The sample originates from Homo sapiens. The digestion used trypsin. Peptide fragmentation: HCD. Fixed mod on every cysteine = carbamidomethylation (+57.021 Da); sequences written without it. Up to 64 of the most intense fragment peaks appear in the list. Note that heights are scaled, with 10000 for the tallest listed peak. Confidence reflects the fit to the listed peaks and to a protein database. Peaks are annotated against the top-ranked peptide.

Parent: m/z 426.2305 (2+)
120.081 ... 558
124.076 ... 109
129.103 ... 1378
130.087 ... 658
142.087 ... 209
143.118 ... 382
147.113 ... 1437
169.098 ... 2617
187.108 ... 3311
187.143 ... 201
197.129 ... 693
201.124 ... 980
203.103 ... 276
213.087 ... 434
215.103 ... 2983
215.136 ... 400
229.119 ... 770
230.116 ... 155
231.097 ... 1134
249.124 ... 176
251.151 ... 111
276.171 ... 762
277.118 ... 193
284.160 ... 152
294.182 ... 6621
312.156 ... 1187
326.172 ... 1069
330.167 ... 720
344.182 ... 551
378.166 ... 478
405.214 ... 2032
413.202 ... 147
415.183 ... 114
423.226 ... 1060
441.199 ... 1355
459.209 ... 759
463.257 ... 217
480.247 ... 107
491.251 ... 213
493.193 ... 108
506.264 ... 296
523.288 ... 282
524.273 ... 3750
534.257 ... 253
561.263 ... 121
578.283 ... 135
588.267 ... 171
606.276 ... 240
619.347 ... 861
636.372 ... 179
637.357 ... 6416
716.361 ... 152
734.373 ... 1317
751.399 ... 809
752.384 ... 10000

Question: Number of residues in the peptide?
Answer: Length: 7 residues.

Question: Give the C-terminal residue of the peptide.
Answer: The residue is lysine (K).

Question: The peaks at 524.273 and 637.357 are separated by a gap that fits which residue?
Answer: A gap of 113.084 fits leucine or isoleucine (L/I), residue mass 113.084.

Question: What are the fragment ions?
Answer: 147.113 y1, 294.182 y2, 423.226 y3, 524.273 y4, 637.357 y5, 752.384 y6, 215.103 b2, 129.103 y1-H2O, 130.087 y1-NH3, 276.171 y2-H2O, 405.214 y3-H2O, 506.264 y4-H2O, 619.347 y5-H2O, 734.373 y6-H2O, 187.108 a2, 201.124 internal-DL-CO, 203.103 internal-TQ(+0.98)-CO, 213.087 internal-TQ(+0.98)-H2O, 229.119 internal-DL, 231.097 internal-TQ(+0.98), 249.124 internal-Q(+0.98)F-CO, 277.118 internal-Q(+0.98)F, 312.156 internal-DLT-H2O, 326.172 internal-LTQ(+0.98)-H2O, 330.167 internal-DLT, 344.182 internal-LTQ(+0.98), 378.166 internal-TQ(+0.98)F, 459.209 internal-DLTQ(+0.98), 491.251 internal-LTQ(+0.98)F, 120.081 immonium F

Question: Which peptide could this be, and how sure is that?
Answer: VDLTQ(+0.98)FK
Conf.: 0.99